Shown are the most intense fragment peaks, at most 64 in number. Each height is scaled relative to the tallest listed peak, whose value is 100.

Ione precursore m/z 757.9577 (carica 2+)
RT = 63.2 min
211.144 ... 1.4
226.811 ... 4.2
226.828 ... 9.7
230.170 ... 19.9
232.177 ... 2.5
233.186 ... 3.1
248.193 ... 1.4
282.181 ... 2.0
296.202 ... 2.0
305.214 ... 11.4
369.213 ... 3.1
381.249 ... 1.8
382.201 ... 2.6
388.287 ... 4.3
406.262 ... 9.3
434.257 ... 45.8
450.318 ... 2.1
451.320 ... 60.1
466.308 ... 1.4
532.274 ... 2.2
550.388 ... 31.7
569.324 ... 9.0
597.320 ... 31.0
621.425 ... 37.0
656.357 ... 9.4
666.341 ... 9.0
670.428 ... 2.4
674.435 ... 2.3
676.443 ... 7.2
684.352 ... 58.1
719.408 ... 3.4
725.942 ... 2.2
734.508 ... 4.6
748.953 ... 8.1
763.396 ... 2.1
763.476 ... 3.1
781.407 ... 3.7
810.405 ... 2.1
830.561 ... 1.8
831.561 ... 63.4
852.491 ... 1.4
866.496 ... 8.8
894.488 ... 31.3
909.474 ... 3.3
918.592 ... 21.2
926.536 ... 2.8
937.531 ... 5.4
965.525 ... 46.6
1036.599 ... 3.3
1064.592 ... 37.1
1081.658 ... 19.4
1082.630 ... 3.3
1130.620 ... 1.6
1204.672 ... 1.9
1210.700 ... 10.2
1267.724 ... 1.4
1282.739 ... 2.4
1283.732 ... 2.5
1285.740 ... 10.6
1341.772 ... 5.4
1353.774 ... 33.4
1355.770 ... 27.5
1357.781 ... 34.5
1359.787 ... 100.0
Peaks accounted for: [(451.320, "y_1"), (550.388, "y_2"), (621.425, "y_3"), (734.508, "y_4"), (831.561, "y_5"), (918.592, "y_6"), (1081.658, "y_7"), (434.257, "b_1"), (597.320, "b_2"), (684.352, "b_3"), (781.407, "b_4"), (894.488, "b_5"), (965.525, "b_6"), (1064.592, "b_7"), (666.341, "b_3-H2O"), (763.396, "b_4-H2O"), (406.262, "a_1"), (569.324, "a_2"), (656.357, "a_3"), (866.496, "a_5"), (937.531, "a_6"), (1036.599, "a_7"), (748.953, "precursor-H2O^2"), (211.144, "internal PL"), (282.181, "internal PLA"), (369.213, "internal SPLA"), (381.249, "internal PLAV"), (305.214, "tag ion")]
Best hit: [TMTpro]-EYSPLAVK[TMTpro]
Conf.: confident
Theoretical neutral mass: 1513.9001 Da
Share of listed intensity explained: 64%
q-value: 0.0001
Observed mass: 1513.901 Da
Residues the ladder does not order: none

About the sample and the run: Cleavage enzyme: trypsin. Instrument of acquisition: Orbitrap Fusion Lumos.